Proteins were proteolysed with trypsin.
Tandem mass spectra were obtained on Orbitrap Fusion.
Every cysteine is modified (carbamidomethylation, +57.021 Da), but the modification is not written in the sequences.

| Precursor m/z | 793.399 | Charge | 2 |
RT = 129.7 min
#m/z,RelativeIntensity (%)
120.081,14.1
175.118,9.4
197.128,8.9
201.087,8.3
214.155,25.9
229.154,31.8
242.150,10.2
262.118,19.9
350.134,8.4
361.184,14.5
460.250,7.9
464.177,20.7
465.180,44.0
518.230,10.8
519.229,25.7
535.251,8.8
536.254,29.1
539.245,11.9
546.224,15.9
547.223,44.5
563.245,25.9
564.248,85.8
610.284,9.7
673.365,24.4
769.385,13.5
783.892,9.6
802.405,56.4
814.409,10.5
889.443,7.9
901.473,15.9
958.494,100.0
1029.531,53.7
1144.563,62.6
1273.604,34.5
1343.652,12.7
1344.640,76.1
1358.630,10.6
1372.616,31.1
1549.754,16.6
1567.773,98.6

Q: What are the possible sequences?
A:
1) QIAEN(deam)AGVEGGVVADR: 0.99

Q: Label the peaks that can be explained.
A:
y_1	175.118
AE internal	201.087
a_2	214.155
b_2	242.150
y_3	361.184
y_4	460.250
b_5-H2O	539.245
b_6-H2O	610.284
y_7	673.365
y_8	802.405
y_9	901.473
y_10	958.494
y_11	1029.531
y_12	1144.563
y_13	1273.604
y_14	1344.640